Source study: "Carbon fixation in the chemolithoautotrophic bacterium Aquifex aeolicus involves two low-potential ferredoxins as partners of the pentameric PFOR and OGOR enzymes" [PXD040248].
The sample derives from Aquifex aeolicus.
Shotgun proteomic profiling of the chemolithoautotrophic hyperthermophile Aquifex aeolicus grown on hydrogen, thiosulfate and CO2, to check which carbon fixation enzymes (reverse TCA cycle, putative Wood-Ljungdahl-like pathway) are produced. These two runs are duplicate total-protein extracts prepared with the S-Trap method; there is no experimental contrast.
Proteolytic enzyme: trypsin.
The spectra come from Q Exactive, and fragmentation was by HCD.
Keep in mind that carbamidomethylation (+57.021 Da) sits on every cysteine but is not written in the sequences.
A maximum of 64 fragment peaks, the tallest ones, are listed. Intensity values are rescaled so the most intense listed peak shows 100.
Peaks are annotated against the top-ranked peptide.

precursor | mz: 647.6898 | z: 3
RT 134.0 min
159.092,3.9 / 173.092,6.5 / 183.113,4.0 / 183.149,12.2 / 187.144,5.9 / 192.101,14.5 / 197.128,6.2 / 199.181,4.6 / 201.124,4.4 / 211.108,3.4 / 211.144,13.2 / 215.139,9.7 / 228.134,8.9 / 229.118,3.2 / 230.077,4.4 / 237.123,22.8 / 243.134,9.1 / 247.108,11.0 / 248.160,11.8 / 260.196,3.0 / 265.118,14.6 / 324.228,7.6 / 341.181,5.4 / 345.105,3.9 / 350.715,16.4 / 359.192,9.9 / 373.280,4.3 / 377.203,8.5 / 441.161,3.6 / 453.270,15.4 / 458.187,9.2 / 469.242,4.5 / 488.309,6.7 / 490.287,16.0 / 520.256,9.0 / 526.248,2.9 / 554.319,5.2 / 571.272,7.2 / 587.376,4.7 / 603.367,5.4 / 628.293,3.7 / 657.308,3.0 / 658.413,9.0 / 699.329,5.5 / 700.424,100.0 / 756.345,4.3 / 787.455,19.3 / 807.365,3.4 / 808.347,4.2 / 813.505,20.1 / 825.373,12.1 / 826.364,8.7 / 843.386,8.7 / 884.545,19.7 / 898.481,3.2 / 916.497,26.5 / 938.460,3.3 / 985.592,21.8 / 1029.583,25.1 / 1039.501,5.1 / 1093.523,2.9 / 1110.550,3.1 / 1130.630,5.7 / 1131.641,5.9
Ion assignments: 700.424: y_6; 985.592: y_9; 813.505: y_7; 884.545: y_8; 350.715: y_6++; 490.287: y_4; 453.270: internal PIIE; 211.144: internal LP; 183.149: internal LP-CO; 825.373: b_9-H2O; 248.160: y_2; 359.192: y_3-H2O; 215.139: internal LT; 458.187: b_4; 243.134: internal IE; 228.134: b_2; 826.364: b_9-NH3; 843.386: b_9; 377.203: y_3; 324.228: internal LPI; 571.272: b_5; 173.092: internal TA; 197.128: internal LT-H2O; 187.144: internal LT-CO; 699.329: b_7; 603.367: y_5; 554.319: internal PIIET; 1039.501: b_11-H2O; 201.124: internal SL; 230.077: internal ND; 756.345: b_8; 183.113: internal SL-H2O; 345.105: internal NDD; 628.293: b_6; 441.161: b_4-NH3; 211.108: b_2-NH3; 938.460: b_10-H2O; 229.118: internal DL; 1110.550: b_12-H2O
Call: LNDDLGAGSLTALPIIETK (firm)
Formula: C85H145N21O30
Calculated monoisotopic mass: 1940.0466 Da
Explained intensity: 66%
Backbone bonds with an ion: 15 of 18
Protein: ATP synthase subunit alpha (atpA, O66907)
Position in protein: 305-323
Precursor neutral mass: 1940.048 Da
Residues whose order the peaks leave open: L1-N2, T18-K19